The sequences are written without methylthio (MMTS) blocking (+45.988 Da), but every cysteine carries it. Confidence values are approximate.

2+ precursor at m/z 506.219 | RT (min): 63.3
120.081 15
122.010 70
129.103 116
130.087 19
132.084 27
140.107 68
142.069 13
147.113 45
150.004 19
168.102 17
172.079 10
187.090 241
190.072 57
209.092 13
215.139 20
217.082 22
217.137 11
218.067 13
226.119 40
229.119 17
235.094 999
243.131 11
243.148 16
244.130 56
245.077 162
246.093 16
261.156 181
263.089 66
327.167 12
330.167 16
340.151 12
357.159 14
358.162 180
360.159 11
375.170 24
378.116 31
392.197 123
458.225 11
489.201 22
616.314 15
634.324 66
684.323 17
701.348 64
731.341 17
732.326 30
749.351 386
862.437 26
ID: CIDELMNK
Match confidence: very high
PTMs: only the fixed ones | Chemical formula: C40H70N10O14S3 | Theoretical neutral mass: 1010.4235 Da | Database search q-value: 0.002
Identified fragments:
m/z 122.010: a1
m/z 129.103: y1-H2O
m/z 130.087: y1-NH3
m/z 147.113: y1
m/z 229.119: int(ID)
m/z 235.094: a2
m/z 243.148: y2-H2O
m/z 244.130: y2-NH3
m/z 245.077: b2-H2O
m/z 246.093: int(MN)
m/z 261.156: y2
m/z 263.089: b2
m/z 340.151: int(IDE-H2O)
m/z 358.162: int(IDE)
m/z 375.170: y3-NH3
m/z 378.116: b3
m/z 392.197: y3
m/z 489.201: int(DELM)
m/z 616.314: y5-H2O
m/z 634.324: y5
m/z 731.341: y6-H2O
m/z 732.326: y6-NH3
m/z 749.351: y6
m/z 862.437: y7

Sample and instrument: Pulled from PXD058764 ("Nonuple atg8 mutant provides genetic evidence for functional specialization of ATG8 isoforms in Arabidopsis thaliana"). The sample was obtained from Arabidopsis thaliana. Conditions of this sample: strain: Col-0; material: seedlings, 7-day-old; extract: streptavidin pull-down of biotinylated proteins, on-bead trypsin digest. The protein sample was treated with trypsin for digestion. Fragmentation was carried out by HCD, with Orbitrap Exploris 480 as the instrument.